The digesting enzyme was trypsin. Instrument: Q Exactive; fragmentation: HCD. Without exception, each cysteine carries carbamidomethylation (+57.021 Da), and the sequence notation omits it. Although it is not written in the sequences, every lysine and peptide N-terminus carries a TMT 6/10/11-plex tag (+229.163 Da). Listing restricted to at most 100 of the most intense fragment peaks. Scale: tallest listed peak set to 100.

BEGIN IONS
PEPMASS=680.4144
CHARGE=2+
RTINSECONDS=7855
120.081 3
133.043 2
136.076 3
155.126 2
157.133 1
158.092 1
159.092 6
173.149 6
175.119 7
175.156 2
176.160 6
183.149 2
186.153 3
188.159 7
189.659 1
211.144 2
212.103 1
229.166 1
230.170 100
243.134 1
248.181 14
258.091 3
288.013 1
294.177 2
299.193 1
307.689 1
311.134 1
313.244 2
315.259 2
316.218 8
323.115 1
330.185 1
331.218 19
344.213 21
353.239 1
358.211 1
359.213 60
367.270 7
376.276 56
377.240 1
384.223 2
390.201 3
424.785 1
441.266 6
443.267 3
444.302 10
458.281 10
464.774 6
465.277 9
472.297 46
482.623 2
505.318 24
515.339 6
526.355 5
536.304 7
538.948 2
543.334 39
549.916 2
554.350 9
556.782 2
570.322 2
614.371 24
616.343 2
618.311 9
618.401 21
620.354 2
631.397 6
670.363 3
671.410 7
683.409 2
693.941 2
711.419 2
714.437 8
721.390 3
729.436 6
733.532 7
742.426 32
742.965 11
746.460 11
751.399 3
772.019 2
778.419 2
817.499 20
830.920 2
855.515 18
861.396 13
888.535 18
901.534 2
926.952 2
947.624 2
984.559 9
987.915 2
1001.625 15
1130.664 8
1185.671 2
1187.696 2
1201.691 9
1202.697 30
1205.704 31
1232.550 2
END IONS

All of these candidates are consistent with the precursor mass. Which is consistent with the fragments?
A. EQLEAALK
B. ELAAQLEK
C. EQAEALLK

Answer: B
b and y ions matched: 5 for A, 14 for B and 4 for C.

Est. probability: 99%
Fragment annotation: {"intact tag": 230.170, "internal LE": 243.134, "a1+": 331.218, "b1+": 359.213, "y1+": 376.276, "internal LAAQ": 384.223, "a2+": 444.302, "b2+": 472.297, "y2+": 505.318, "a3+": 515.339, "b3+": 543.334, "b4+": 614.371, "y3+": 618.401, "precursor-H2O++": 671.410, "a5+": 714.437, "y4-NH3+": 729.436, "b5+": 742.426, "y4+": 746.460, "y5+": 817.499, "b6+": 855.515, "y6+": 888.535, "b7+": 984.559, "y7+": 1001.625}